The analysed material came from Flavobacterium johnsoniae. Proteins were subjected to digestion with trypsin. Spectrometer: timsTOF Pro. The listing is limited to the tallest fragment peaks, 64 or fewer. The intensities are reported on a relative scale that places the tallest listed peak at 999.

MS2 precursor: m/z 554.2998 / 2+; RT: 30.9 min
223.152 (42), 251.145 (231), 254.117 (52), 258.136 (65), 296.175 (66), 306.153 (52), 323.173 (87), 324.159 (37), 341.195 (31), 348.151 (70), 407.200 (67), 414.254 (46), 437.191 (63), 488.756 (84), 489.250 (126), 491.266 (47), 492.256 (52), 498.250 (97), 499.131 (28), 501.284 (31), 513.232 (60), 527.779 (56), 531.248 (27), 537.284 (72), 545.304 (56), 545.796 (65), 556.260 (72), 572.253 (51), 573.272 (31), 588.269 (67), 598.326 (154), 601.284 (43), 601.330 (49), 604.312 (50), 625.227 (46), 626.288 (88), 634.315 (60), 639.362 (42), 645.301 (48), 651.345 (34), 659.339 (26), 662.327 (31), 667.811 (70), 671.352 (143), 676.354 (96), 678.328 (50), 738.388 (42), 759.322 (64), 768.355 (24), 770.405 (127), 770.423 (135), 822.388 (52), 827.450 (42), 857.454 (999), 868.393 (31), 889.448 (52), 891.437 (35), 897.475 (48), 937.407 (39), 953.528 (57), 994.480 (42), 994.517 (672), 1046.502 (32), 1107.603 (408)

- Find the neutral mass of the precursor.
  1106.585 Da, obtained as 2 × (m/z − 1.00728).

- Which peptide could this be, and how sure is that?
  IHSVYGIYR (probable)

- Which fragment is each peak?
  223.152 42 a2
251.145 231 unknown
254.117 52 unknown
258.136 65 unknown
296.175 66 unknown
306.153 52 unknown
323.173 87 unknown
324.159 37 unknown
341.195 31 unknown
348.151 70 unknown
407.200 67 unknown
414.254 46 unknown
437.191 63 unknown
488.756 84 y8-H2O 2+
489.250 126 y8-NH3 2+
491.266 47 y4-NH3
492.256 52 unknown
498.250 97 unknown
499.131 28 unknown
501.284 31 unknown
513.232 60 unknown
527.779 56 unknown
531.248 27 unknown
537.284 72 unknown
545.304 56 prec-H2O 2+
545.796 65 prec-NH3 2+
556.260 72 unknown
572.253 51 unknown
573.272 31 unknown
588.269 67 unknown
598.326 154 unknown
601.284 43 unknown
601.330 49 unknown
604.312 50 unknown
625.227 46 unknown
626.288 88 unknown
634.315 60 unknown
639.362 42 unknown
645.301 48 unknown
651.345 34 unknown
659.339 26 unknown
662.327 31 unknown
667.811 70 unknown
671.352 143 y5
676.354 96 unknown
678.328 50 unknown
738.388 42 unknown
759.322 64 unknown
768.355 24 unknown
770.405 127 unknown
770.423 135 b7
822.388 52 unknown
827.450 42 unknown
857.454 999 y7
868.393 31 unknown
889.448 52 unknown
891.437 35 unknown
897.475 48 unknown
937.407 39 unknown
953.528 57 unknown
994.480 42 unknown
994.517 672 y8
1046.502 32 unknown
1107.603 408 unknown

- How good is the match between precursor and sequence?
  The theoretical value, m/z 554.3009, yields a relative error of -2.0 ppm.

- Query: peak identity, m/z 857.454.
  Assignment for m/z 857.454: y7, i.e. the last 7 residues (SVYGIYR), charge 1+.